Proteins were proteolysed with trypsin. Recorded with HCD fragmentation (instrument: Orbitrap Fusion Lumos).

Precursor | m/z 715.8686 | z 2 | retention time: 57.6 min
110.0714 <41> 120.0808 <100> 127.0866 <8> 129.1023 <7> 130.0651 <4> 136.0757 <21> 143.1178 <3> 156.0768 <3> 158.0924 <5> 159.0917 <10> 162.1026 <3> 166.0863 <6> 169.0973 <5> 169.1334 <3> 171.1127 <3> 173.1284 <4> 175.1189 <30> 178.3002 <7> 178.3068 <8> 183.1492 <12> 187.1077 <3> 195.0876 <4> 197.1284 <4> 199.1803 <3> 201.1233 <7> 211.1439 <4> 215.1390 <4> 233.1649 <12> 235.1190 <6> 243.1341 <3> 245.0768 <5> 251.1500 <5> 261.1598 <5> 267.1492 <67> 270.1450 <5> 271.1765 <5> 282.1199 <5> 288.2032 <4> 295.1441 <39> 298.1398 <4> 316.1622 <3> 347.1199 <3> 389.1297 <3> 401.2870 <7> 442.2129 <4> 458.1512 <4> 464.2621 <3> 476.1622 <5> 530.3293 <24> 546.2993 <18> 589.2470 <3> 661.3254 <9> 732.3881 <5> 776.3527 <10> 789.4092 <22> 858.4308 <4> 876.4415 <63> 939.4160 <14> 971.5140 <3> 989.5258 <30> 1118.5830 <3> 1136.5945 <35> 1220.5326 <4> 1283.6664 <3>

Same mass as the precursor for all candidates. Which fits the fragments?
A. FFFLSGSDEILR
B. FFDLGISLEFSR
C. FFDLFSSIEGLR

A - FFFLSGSDEILR. b and y ions matched to peaks: 12 for A, 4 for B and 5 for C.

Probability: 99%
Fragment ions: 175.1189 [y1]; 288.2032 [y2]; 401.2870 [y3]; 530.3293 [y4]; 732.3881 [y6]; 789.4092 [y7]; 876.4415 [y8]; 989.5258 [y9]; 1136.5945 [y10]; 1283.6664 [y11]; 295.1441 [b2]; 442.2129 [b3]; 158.0924 [y1-NH3]; 271.1765 [y2-NH3]; 858.4308 [y8-H2O]; 971.5140 [y9-H2O]; 1118.5830 [y10-H2O]; 267.1492 [a2]; 173.1284 [int. LS-CO]; 201.1233 [int. LS]; 215.1390 [int. EI-CO]; 233.1649 [int. FL-CO]; 243.1341 [int. EI]; 245.0768 [int. DE]; 261.1598 [int. FL]; 347.1199 [int. SGSD]; 389.1297 [int. GSDE]; 120.0808 [imm F]